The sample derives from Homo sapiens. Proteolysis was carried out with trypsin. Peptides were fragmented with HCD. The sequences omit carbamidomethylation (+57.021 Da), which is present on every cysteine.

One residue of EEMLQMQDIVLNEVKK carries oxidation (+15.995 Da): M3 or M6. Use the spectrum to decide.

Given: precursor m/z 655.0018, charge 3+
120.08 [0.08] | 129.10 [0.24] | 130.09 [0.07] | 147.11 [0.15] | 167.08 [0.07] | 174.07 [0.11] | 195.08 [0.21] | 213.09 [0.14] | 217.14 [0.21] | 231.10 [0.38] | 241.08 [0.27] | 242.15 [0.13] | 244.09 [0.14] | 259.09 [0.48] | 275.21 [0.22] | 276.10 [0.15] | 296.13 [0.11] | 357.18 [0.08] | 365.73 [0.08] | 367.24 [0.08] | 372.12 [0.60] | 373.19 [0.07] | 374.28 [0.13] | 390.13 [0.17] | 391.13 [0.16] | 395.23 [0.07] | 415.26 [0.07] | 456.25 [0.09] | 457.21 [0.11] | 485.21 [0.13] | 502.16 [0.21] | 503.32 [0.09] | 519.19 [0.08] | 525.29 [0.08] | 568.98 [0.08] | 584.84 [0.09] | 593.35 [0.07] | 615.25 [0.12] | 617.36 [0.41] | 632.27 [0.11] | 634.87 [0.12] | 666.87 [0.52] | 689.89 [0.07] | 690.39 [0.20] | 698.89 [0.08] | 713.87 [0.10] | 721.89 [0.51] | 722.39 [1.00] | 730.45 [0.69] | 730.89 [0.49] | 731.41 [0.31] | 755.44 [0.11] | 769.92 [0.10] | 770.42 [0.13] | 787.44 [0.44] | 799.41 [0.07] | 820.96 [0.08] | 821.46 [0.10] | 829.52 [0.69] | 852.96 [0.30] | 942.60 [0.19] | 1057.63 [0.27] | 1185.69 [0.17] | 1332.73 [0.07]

The modified site is M6, giving EEMLQM[Oxidation]QDIVLNEVKK. Checked against y11++ at 666.87, y12++ at 730.89 and y13++ at 787.44: M6 fits, no fit for M3.

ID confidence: firm
Interpreted peaks:
- y1-H2O, 129.10
- y1-NH3, 130.09
- y1, 147.11
- a2, 231.10
- b2-H2O, 241.08
- internal LQ, 242.15
- internal QD, 244.09
- b2, 259.09
- y2, 275.21
- internal QM[Oxidation], 276.10
- internal QDI, 357.18
- y6++, 365.73
- b3-H2O, 372.12
- internal MLQ, 373.19
- y3, 374.28
- b3, 390.13
- internal M[Oxidation]QD, 391.13
- y7++, 415.26
- internal QDIV, 456.25
- b4-H2O, 485.21
- y4, 503.32
- internal QM[Oxidation]QD, 519.19
- y13+++, 525.29
- y14+++, 568.98
- y10-NH3++, 584.84
- y10++, 593.35
- y5, 617.36
- y11-CH4SO++, 634.87
- y11++, 666.87
- y12-CH4SO++, 698.89
- y12-H2O++, 721.89
- y12-NH3++, 722.39
- y6, 730.45
- y12++, 730.89
- y13-CH4SO++, 755.44
- y13++, 787.44
- y14-CH4SO++, 820.96
- y14-CH4SO++ isotope, 821.46
- y7, 829.52
- y14++, 852.96
- y8, 942.60
- y9, 1057.63
- y10, 1185.69
- y11, 1332.73